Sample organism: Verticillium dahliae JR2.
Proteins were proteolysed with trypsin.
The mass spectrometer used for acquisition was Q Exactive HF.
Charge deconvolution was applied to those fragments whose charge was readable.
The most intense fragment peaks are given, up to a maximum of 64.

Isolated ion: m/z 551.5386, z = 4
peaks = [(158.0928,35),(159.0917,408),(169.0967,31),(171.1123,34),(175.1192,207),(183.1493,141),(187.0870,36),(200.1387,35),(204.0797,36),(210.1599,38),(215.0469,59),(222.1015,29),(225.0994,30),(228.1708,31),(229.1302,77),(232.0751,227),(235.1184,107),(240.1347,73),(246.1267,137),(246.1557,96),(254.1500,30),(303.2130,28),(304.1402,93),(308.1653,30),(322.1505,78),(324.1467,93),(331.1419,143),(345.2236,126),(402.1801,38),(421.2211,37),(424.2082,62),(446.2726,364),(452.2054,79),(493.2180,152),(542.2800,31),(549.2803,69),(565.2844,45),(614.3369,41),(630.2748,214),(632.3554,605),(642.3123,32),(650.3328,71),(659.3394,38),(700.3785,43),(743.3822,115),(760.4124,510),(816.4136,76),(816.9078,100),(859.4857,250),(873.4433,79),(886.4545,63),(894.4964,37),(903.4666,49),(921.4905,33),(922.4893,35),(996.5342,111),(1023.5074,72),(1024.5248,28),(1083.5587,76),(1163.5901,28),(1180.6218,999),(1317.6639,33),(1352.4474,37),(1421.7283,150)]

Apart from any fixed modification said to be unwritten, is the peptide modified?
Reportable modification: yes; carbamidomethylation on C4.

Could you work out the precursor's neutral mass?
Using (m/z − 1.00728) × 4, the mass is 2202.125 Da.

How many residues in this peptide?
A total of 19 residues.

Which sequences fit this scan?
KVAC(cam)IGAWHPSHVQWTVAR
How sure: 99%
Could also be: none found

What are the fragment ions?
175.12: y1 +R
246.16: y2 +A
345.22: y3 +V
446.27: y4 +T
632.36: y5 +W
760.41: y6 +Q
859.49: y7 +V
996.53: y8 +H
1083.56: y9 +S
542.28: y9^2
1180.62: y10 +P
1317.66: y11 +H
659.34: y11^2
816.41: y14^2 +GAW
228.17: b2 +KV
700.38: b7
886.45: b8 +W
1023.51: b9 +H
158.09: y1-NH3
229.13: y2-NH3
614.34: y5-H2O
308.17: y5-NH3^2
743.38: y6-NH3
1163.59: y10-NH3
650.33: y11-H2O^2
210.16: b2-H2O
171.11: int(VA)
204.08: int(AC(cam)-CO)
225.10: int(SH)
232.08: int(AC(cam))
235.12: int(HP)
304.14: int(HPS-H2O)
322.15: int(HPS)
324.15: int(WH)
331.14: int(VAC(cam))
402.18: int(AC(cam)IG)
421.22: int(PSHV)
452.21: int(GAWH)
549.28: int(PSHVQ)
159.09: immonium W
816.91: y14^2+i

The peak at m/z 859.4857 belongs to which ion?
The signal at m/z 859.4857 is annotated y7: the last 7 residues (VQWTVAR), charge 1+.

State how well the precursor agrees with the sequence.
Theory gives m/z 551.5390; the error is then -0.7 ppm.

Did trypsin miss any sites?
1, on the C-terminal side of K1.